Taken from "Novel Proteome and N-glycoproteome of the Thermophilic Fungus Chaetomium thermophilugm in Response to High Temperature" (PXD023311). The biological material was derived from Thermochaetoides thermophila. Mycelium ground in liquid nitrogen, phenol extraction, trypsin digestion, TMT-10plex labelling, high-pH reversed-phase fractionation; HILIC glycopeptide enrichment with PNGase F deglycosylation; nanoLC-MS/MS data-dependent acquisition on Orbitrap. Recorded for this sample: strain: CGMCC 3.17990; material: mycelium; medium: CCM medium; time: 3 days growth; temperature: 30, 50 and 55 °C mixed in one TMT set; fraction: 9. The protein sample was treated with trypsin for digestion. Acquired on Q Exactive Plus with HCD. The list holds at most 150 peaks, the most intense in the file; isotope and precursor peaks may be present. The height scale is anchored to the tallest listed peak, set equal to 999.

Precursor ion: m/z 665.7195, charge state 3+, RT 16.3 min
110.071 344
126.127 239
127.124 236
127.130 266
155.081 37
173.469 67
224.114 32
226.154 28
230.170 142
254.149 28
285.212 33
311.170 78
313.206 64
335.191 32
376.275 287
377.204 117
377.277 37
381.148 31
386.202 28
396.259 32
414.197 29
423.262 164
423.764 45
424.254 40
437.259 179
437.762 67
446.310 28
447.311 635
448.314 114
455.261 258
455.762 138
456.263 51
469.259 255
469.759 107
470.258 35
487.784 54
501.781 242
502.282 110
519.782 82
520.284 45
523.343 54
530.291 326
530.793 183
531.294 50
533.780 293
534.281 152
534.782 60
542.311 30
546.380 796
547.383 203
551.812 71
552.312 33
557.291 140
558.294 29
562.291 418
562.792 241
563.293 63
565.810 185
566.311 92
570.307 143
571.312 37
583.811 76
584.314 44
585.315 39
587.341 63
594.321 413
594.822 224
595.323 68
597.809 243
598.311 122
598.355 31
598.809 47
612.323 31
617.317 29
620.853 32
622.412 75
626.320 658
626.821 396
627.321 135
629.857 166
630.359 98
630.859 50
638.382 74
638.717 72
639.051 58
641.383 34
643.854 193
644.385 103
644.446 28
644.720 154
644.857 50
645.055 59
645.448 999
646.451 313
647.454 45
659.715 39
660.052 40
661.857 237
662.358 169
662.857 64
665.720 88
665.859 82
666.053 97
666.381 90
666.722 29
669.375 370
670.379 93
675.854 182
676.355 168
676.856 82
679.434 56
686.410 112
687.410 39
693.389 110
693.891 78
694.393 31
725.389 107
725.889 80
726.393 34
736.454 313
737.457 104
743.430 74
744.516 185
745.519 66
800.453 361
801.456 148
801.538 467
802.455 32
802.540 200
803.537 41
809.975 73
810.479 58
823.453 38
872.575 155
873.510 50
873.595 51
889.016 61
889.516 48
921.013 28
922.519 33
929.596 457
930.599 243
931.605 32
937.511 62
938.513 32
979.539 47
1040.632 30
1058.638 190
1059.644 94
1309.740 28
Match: [+229.1629]-M[+15.9949]PLVGGHEGAGVVVAK[+229.1629]
Confidence in the match: confident, 99%
Mods: a TMT 6/10/11-plex tag on the N-terminus, oxidation on M1 and a TMT 6/10/11-plex tag on K16; Precursor mass error: -1.1 ppm; Intensity explained: 67%; Observed mass: 1994.137 Da
Assignments: 376.275 (y1); 447.311 (y2); 546.380 (y3); 645.448 (y4); 744.516 (y5); 801.538 (y6); 872.575 (y7); 929.596 (y8); 1058.638 (y9); 598.355 (y10++); 1309.740 (y12); 809.975 (y15++); 377.204 (b1); 587.341 (b3); 686.410 (b4); 743.430 (b5); 800.453 (b6); 937.511 (b7); 469.259 (b7++); 533.780 (b8++); 562.291 (b9++); 597.809 (b10++); 626.320 (b11++); 675.854 (b12++); 725.389 (b13++); 1040.632 (y9-H2O); 523.343 (b3-CH4SO); 622.412 (b4-CH4SO); 679.434 (b5-CH4SO); 736.454 (b6-CH4SO); 873.510 (b7-CH4SO); 617.317 (b11-H2O++); 644.385 (parent-CH4SO+++); 659.715 (parent-H2O+++); 665.720 (parent+++); 381.148 (internal GGHE); 424.254 (internal PLVGG); 110.071 (imm. H); 230.170 (whole tag); 126.127 (tag reporter); 127.124 (tag reporter); 127.130 (tag reporter); 377.277 (y1 isotope); 448.314 (y2 isotope); 469.759 (b7++ isotope); 470.258 (b7++ 2nd isotope); 534.281 (b8++ isotope); 534.782 (b8++ 2nd isotope); 547.383 (y3 isotope); 562.792 (b9++ isotope); 563.293 (b9++ 2nd isotope); 598.311 (b10++ isotope); 598.809 (b10++ 2nd isotope); 626.821 (b11++ isotope); 627.321 (b11++ 2nd isotope); 644.720 (parent-CH4SO+++ isotope); 645.055 (parent-CH4SO+++ 2nd isotope); 646.451 (y4 isotope); 647.454 (y4 2nd isotope); 660.052 (parent-H2O+++ isotope); 666.053 (parent+++ isotope); 666.381 (parent+++ 2nd isotope); 676.355 (b12++ isotope); 676.856 (b12++ 2nd isotope); 687.410 (b4 isotope); 725.889 (b13++ isotope); 726.393 (b13++ 2nd isotope); 737.457 (b6-CH4SO isotope); 745.519 (y5 isotope); 801.456 (b6 isotope); 802.455 (b6 2nd isotope); 802.540 (y6 isotope); 803.537 (y6 2nd isotope); 810.479 (y15++ isotope); 930.599 (y8 isotope); 931.605 (y8 2nd isotope); 938.513 (b7 isotope); 1059.644 (y9 isotope)